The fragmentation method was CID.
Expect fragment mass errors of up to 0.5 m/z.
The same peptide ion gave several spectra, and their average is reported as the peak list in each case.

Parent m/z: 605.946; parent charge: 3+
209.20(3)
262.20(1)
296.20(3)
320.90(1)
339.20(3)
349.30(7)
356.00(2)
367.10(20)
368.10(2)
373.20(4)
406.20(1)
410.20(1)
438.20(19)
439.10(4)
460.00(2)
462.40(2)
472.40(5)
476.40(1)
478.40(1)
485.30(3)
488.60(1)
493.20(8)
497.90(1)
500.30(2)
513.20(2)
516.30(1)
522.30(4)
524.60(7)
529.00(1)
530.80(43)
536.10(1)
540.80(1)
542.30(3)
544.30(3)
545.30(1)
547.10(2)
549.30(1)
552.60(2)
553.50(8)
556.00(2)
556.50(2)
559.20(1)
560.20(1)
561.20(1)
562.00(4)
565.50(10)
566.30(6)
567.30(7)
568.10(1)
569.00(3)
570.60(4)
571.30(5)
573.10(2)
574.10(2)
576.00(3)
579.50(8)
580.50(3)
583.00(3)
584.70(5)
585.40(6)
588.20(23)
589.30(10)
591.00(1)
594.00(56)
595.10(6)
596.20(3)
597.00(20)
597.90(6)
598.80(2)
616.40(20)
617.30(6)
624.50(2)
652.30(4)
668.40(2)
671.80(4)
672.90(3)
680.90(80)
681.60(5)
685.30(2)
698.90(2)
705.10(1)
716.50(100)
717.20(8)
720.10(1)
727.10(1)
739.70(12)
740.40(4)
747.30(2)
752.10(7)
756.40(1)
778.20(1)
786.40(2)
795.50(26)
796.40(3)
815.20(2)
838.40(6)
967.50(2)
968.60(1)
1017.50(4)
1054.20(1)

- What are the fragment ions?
  522.30 -> y9^2; 565.50 -> y10^2 +S; 616.40 -> y11^2 +T; 680.90 -> y12^2 +E; 716.50 -> y13^2 +A; 752.10 -> y14^2 +A; 795.50 -> y15^2 +S; 530.80 -> y15^3; 585.40 -> b6; 296.20 -> b3-18; 367.10 -> b4-18; 567.30 -> b6-18; 368.10 -> b4-18 isotope

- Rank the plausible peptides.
  - EPSAAETSTVVHSEEDK, secure

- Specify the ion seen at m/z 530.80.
  m/z 530.80 corresponds to y15^3, i.e. the last 15 residues (SAAETSTVVHSEEDK), charge 3+.